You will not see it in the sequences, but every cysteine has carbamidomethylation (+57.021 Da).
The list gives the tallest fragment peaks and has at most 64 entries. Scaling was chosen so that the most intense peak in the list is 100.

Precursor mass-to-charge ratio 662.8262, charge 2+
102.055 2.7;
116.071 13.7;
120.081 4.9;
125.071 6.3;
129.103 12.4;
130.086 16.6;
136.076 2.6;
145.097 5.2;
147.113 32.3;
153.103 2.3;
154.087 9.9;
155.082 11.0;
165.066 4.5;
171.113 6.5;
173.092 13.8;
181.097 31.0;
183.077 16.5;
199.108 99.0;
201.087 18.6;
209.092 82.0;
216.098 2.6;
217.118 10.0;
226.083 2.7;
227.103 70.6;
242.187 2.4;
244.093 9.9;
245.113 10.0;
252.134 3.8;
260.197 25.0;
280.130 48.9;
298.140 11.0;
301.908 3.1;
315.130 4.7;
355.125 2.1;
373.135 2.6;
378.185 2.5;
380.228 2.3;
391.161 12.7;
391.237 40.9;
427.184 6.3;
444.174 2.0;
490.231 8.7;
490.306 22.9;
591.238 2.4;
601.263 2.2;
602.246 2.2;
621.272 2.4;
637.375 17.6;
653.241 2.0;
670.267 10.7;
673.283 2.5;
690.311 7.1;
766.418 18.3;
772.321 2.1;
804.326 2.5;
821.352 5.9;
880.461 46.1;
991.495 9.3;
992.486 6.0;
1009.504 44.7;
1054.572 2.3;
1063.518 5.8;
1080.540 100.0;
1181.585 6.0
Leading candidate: [Acetyl]-TTAENEFVMLK
Estimated probability: 0.99
Modified residues: acetylation on the N-terminus
Elemental formula: C58H93N13O20S
Monoisotopic mass: 1323.6381 Da
Explained intensity: 66%
Precursor neutral mass: 1323.638 Da
Residues whose order the peaks leave open: none
Peak annotations:
m/z 147.113: y1
m/z 260.197: y2
m/z 391.237: y3
m/z 490.306: y4
m/z 637.375: y5
m/z 766.418: y6
m/z 880.461: y7
m/z 1009.504: y8
m/z 1080.540: y9
m/z 1181.585: y10
m/z 245.113: b2
m/z 129.103: y1-18
m/z 130.086: y1-17
m/z 242.187: y2-18
m/z 991.495: y8-18
m/z 1063.518: y9-17
m/z 227.103: b2-18
m/z 298.140: b3-18
m/z 427.184: b4-18
m/z 670.267: b6-18
m/z 116.071: a1
m/z 217.118: a2
m/z 145.097: TA-28 internal
m/z 155.082: TA-18 internal
m/z 173.092: TA internal
m/z 183.077: AE-18 internal
m/z 201.087: AE internal
m/z 216.098: EN-28 internal
m/z 226.083: EN-18 internal
m/z 244.093: EN internal
m/z 315.130: AEN internal
m/z 355.125: ENE-18 internal
m/z 373.135: ENE internal
m/z 378.185: FVM internal
m/z 391.161: NEF internal
m/z 444.174: AENE internal
m/z 490.231: NEFV internal
m/z 102.055: imm(E)
m/z 120.081: imm(F)

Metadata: Sample organism: Homo sapiens. Recorded for this sample: material: saliva; clinical group: healthy; fraction: 3. Protease: trypsin. Fragmentation was carried out by HCD.